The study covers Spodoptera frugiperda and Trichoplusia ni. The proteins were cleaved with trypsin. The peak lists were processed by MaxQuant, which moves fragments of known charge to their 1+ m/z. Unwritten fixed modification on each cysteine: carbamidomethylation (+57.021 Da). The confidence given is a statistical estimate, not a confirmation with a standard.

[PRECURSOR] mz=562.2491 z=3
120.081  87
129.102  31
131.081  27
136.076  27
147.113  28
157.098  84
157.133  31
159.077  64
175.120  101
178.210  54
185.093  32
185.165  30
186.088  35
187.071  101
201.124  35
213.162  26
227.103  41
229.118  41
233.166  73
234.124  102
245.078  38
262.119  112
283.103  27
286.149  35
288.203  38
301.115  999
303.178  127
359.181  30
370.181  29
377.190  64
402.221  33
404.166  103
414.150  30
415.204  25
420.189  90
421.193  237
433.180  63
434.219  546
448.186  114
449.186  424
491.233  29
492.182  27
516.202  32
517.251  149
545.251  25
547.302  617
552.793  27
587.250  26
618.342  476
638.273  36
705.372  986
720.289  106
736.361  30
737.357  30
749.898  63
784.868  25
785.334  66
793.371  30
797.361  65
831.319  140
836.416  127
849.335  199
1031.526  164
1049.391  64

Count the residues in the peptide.
Its length is 15 residues.

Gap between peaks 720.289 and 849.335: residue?
Observed difference: 129.046. Matching residue: glutamate (E). Residue mass: 129.043.

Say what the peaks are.
- y6, 705.37
- y4, 547.30
- y3, 434.22
- y5, 618.34
- b8, 849.34
- b8-H2O, 831.32
- y7, 836.42
- y2, 303.18
- b7, 720.29
- y1, 175.12
- AD internal, 187.07
- b8-CH4SO, 785.33
- b10-H2O, 1049.39
- SA internal, 159.08
- b4, 433.18
- b2, 229.12
- DE internal, 245.08
- y2-NH3, 286.15
- a2, 201.12
- SA-CO internal, 131.08
- b6-H2O, 587.25

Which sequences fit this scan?
LDGM[Oxidation]TADEMSALMQR
Confidence in the match: firm, 99%

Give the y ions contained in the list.
y1, y2, y3, y4, y5, y6 and y7.